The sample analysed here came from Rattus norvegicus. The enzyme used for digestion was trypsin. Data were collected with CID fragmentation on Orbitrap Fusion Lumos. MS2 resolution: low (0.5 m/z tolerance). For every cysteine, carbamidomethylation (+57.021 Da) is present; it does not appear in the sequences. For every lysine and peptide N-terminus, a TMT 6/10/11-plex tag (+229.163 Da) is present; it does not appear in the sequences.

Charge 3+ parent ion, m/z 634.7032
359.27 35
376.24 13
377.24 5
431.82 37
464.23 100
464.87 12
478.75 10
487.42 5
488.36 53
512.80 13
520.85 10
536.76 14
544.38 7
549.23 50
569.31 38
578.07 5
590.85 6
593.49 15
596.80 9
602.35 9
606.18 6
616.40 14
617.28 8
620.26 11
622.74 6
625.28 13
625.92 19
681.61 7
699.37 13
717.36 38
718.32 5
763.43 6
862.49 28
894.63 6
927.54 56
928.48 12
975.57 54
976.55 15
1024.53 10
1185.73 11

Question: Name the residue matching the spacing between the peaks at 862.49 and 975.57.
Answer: Between the peaks lies a gap of 113.08, matching leucine or isoleucine (L/I), for which the residue mass is 113.08.

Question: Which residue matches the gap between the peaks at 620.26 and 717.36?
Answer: Measured gap 97.10 versus residue mass 97.05: a match to proline (P).

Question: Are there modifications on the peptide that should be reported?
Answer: Nope.

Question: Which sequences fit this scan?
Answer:
#1 DQLIYIPLPDEK (confidence 99%)

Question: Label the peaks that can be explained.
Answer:
359.27: y(4)^2+ or y(1)-NH3
376.24: y(1)
431.82: b(5)^2+
464.23: y(6)^2+
487.42: y(2)-H2O
488.36: b(6)^2+
520.85: y(7)^2+
536.76: b(7)^2+
569.31: b(3)-NH3
593.49: b(8)^2+ or y(8)-H2O^2+
602.35: y(8)^2+ or y(3)-H2O
620.26: y(3)
717.36: y(4)
718.32: y(4) iso1
862.49: b(5)
927.54: y(6)
928.48: y(6) iso1
975.57: b(6)
976.55: b(6) iso1
1185.73: b(8)

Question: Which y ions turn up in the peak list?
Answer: y1, y3, y4, y6 and y7.

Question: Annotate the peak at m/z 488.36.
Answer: The peak at m/z 488.36 is assigned to b(6)^2+, which represents the first 6 residues (DQLIYI), charge 2+.

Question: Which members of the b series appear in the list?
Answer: b5, b6, b7 and b8.

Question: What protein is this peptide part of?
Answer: Transitional endoplasmic reticulum ATPase (Vcp, P46462), residues 640 to 651.